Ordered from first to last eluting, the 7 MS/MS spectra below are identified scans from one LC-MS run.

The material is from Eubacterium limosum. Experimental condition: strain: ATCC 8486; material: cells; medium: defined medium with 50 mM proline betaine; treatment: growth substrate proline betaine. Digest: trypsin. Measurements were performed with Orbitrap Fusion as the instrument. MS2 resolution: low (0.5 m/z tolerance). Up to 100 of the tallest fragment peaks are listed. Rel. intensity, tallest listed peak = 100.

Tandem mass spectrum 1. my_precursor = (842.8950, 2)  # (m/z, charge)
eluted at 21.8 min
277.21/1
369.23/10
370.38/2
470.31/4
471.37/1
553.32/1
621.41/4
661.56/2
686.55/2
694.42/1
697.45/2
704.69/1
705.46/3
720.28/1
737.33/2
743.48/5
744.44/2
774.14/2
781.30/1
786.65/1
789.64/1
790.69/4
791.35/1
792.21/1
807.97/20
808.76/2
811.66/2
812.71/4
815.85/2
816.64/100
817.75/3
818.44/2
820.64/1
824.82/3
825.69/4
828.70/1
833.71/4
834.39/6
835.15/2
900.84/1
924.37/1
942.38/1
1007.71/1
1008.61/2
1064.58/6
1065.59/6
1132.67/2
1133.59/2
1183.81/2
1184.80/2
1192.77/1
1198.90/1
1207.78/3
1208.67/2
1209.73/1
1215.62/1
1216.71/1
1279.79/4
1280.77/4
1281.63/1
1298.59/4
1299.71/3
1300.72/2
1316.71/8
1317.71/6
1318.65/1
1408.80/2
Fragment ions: y3 +PPR 369.23; y4 +T 470.31; y6 +SE 686.55; y7 +G 743.48; y10 +GYT 1064.58; y12 +SQ 1279.79; b5 621.41; b12 1316.71; b12-H2O 1298.59; y3 isotope 370.38; y4 isotope 471.37; y7 isotope 744.44; b12 isotope 1317.71
Potential peptides:
1) LYESQGYTGSETPPR [99%]
Elemental formula: C73H109N19O27; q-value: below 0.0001; Stretches of unproven order: L1-E3, S4-Q5, G6-T8, S10-E11, P13-R15

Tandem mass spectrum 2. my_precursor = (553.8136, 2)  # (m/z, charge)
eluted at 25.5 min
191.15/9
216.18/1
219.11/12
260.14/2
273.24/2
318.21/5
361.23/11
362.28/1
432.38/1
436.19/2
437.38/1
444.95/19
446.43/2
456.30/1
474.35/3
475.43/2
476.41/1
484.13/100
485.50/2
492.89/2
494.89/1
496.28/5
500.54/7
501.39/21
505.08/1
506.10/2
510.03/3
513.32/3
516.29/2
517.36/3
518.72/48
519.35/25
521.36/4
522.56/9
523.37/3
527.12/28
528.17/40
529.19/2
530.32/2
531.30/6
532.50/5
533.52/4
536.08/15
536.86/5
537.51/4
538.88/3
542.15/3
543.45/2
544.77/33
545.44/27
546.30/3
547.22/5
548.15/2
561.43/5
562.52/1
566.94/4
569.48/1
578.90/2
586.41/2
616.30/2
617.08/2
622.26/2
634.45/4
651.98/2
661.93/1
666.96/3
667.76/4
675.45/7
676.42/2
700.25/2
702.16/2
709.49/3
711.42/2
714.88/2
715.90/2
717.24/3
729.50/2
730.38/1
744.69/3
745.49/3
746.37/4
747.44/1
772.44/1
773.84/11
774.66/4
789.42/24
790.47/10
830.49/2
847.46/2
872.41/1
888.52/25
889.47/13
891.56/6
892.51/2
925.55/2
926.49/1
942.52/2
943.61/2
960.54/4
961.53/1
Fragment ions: y3 +TLK 361.23; y4 +I 474.35; y5 +S 561.43; y6 +N 675.45; y7 +N 789.42; y8 +V 888.52; y8++ 444.95; y9++ +F 518.72; b2 +AF 219.11; b3 +V 318.21; b5 +NN 546.30; b7 +SI 746.37; b9 +TL 960.54; y5-H2O 543.45; b5-H2O 528.17; b6-NH3 616.30; b9-H2O 942.52; a2 191.15; p-H2O++ 544.77; y3 isotope 362.28; y5 isotope 562.52; y6 isotope 676.42; b7 isotope 747.44; y7 isotope 790.47; y8 isotope 889.47; b9-H2O isotope 943.61; b9 isotope 961.53
Potential peptides:
1) AFVNNSITLK [99%]
Elemental formula: C50H83N13O15; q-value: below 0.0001; Stretches of unproven order: T8-L9

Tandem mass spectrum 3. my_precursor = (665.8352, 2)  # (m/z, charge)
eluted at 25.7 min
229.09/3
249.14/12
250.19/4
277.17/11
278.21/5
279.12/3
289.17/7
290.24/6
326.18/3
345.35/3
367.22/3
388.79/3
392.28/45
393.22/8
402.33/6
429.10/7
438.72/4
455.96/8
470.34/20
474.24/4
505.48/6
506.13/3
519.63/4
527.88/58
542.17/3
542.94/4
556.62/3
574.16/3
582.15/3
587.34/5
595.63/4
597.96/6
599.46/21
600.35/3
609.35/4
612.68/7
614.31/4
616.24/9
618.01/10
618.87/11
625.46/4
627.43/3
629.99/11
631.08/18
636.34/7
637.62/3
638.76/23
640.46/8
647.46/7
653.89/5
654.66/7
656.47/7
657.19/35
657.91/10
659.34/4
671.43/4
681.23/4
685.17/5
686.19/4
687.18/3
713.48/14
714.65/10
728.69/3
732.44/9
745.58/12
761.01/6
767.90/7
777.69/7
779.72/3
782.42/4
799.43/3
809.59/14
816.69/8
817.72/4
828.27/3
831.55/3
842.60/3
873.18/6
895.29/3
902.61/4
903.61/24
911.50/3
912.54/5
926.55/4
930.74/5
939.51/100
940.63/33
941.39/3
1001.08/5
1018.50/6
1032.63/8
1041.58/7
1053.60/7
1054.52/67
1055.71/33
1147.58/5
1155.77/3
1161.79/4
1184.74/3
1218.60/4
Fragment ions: y5 599.46; y6 +N 713.48; y7 +E 842.60; y8 +P 939.51; y8++ 470.34; y9 +D 1054.52; y9++ 527.88; b2 +LY 277.17; b3 +D 392.28; b6 +PEN 732.44; b9 +PVI 1041.58; b8-NH3 911.50; a2 249.14; p-H2O++ 657.19; b3 isotope 393.22; y8 isotope 940.63; y9 isotope 1055.71
Potential peptides:
1) LYDPENPVIDR [99%]
Elemental formula: C59H91N15O20; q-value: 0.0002; Stretches of unproven order: L1-Y2, P7-I9, D10-R11

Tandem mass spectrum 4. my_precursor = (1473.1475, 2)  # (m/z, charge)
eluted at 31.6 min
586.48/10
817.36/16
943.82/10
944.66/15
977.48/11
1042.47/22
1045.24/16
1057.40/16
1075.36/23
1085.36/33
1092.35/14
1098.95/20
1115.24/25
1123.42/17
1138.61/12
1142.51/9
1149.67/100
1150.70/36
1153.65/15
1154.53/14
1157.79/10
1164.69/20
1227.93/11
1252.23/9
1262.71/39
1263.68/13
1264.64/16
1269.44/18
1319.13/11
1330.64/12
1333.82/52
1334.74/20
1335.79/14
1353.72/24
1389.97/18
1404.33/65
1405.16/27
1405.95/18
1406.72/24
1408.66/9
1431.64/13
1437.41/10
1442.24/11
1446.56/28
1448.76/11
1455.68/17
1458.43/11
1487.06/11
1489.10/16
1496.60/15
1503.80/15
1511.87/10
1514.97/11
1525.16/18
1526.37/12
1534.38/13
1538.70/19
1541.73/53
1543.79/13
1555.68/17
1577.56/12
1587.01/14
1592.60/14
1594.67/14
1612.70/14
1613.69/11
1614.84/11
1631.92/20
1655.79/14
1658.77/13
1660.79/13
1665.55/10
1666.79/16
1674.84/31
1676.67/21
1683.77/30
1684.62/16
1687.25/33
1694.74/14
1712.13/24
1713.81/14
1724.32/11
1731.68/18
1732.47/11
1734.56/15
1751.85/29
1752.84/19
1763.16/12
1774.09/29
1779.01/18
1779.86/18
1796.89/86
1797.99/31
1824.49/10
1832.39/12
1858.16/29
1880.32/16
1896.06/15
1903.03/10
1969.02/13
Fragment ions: y5 586.48; y8 +YNN 977.48; y10 +GD 1149.67; y11 +I 1262.71; y12 +A 1333.82; y14 +VA 1503.80; y15 +Q 1631.92; y17 +AA 1774.09; y18 +E 1903.03; b6 817.36; b13 1541.73; b14 +A 1612.70; b15 +A 1683.77; b16 +I 1796.89; b18 +GD 1969.02; b14-H2O 1594.67; b15-NH3 1666.79; y10 isotope 1150.70; y11 isotope 1263.68; y12 isotope 1334.74; b14 isotope 1613.69; b15 isotope 1684.62; b16 isotope 1797.99
Potential peptides:
1) TDYC[+57.0215]NYPEEAAQVAAIGDYNNPNVEK [90%]
Elemental formula: C126H185N33O47S; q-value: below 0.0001; Stretches of unproven order: T1-Y6, P7-E8, G17-D18, Y19-N21, P22-K26

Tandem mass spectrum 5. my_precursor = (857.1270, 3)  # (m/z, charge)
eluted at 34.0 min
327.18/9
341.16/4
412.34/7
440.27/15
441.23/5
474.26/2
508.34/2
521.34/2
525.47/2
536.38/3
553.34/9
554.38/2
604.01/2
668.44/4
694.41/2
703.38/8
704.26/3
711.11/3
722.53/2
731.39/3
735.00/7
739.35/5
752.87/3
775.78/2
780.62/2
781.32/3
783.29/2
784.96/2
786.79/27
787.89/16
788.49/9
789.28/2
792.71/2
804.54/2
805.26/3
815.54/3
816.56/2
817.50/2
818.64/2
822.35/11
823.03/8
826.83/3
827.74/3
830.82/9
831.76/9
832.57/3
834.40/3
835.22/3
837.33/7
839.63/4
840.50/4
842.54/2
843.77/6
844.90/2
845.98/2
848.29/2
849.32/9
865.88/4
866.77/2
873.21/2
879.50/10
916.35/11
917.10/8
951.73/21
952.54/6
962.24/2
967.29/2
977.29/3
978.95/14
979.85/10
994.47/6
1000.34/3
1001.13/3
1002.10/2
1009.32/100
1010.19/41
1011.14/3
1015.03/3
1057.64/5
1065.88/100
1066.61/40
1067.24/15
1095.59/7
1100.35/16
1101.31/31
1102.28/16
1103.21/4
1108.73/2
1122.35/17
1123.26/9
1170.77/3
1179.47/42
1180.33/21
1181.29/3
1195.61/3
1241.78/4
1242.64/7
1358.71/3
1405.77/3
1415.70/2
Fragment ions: y4 521.34; y15++ 731.39; y18++ +QQI 916.35; y20++ +DA 1009.32; y21++ +I 1065.88; y22++ +I 1122.35; y23++ +N 1179.47; b3 +VIN 327.18; b4 +I 440.27; b5 +I 553.34; b6 +D 668.44; b7 +A 739.35; y19++ or b20-H2O++ 951.73; b4 isotope 441.23; b5 isotope 554.38
Potential peptides:
1) VINIIDAQQIAQAAAAGGTIEDMKK [90%]
Elemental formula: C110H189N31O37S; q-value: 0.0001; Stretches of unproven order: V1-I2, Q8-I10, A11-E21, D22-K25

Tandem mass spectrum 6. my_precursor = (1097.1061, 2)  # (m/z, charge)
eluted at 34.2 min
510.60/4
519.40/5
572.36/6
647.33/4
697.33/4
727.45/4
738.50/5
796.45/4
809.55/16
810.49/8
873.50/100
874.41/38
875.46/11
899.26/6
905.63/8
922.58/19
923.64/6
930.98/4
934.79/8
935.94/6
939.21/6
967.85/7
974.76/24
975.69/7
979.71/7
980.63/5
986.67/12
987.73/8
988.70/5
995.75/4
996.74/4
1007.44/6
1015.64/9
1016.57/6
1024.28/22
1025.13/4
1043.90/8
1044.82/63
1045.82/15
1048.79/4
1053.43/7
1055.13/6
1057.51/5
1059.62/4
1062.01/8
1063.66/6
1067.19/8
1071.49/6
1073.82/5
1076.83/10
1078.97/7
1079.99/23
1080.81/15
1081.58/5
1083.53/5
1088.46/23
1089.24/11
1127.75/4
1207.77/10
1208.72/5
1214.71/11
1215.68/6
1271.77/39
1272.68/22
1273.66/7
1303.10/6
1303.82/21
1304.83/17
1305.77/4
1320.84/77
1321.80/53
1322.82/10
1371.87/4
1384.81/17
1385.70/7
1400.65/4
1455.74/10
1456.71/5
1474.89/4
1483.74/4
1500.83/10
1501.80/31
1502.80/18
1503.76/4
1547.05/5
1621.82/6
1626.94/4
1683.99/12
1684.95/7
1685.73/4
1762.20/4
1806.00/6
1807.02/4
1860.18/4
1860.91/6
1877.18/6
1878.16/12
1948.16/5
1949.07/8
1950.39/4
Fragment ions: y5 519.40; y6 +Q 647.33; y8 +PE 873.50; y9 +L 986.67; y11 +NN 1214.71; y12 +G 1271.77; y13 +L 1384.81; y14 +A 1455.74; y16 +GN 1626.94; y17 +G 1683.99; b8 738.50; b9 +A 809.55; b10 +L 922.58; b11 +G 979.71; b13 +NN 1207.77; b14 +L 1320.84; b16 +PE 1547.05; b18 +QM 1806.00; b19 +A 1877.18; b20 +A 1948.16; y10-NH3 1083.53; b10-NH3 905.63; b14-NH3 1303.82; p-H2O++ 1088.46; b9 isotope 810.49; y8 isotope 874.41; b10 isotope 923.64; b11 isotope 980.63; y9 isotope 987.73; b13 isotope 1208.72; y11 isotope 1215.68; y12 isotope 1272.68; b14-NH3 isotope 1304.83; b14 isotope 1321.80; y13 isotope 1385.70; y14 isotope 1456.71; y17 isotope 1684.95; b18 isotope 1807.02
Potential peptides:
1) IVIALGGNALGNNLPEQMAAVK [99%]
Elemental formula: C96H165N27O29S; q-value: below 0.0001; Stretches of unproven order: I1-L5, G7-N8, P15-E16, V21-K22

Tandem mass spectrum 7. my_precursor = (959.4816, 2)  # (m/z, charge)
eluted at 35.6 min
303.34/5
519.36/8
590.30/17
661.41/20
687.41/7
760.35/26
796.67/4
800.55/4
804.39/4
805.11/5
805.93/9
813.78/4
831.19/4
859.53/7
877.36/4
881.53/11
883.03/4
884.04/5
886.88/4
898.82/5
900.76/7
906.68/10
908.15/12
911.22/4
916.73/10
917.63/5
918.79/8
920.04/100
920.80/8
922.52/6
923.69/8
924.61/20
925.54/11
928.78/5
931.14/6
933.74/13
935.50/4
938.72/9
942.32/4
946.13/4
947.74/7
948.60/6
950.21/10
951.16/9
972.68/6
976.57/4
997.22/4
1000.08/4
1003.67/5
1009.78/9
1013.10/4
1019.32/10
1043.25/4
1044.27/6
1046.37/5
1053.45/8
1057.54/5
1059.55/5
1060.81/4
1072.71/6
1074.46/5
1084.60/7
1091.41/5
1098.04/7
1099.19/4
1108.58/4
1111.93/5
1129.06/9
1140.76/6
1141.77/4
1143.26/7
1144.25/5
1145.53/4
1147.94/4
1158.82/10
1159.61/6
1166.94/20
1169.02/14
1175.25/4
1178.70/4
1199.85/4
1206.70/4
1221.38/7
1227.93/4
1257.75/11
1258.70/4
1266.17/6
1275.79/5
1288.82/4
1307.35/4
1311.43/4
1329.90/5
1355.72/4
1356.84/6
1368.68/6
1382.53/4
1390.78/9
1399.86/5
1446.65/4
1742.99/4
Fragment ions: y2 +QR 303.34; y4 +TD 519.36; y5 +A 590.30; y6 +A 661.41; y7 +V 760.35; y8 +V 859.53; y9 +L 972.68; y12 +GMD 1275.79; y13 +D 1390.78; b10 1059.55; b11 +V 1158.82; b12 +V 1257.75; b14 +AA 1399.86; b11-H2O 1140.76; b11-H2O isotope 1141.77
Potential peptides:
1) IETALDGMDLVVAATDQR [99%]
Elemental formula: C80H136N22O30S; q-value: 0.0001; Stretches of unproven order: I1-L5, G7-D9, T15-D16, Q17-R18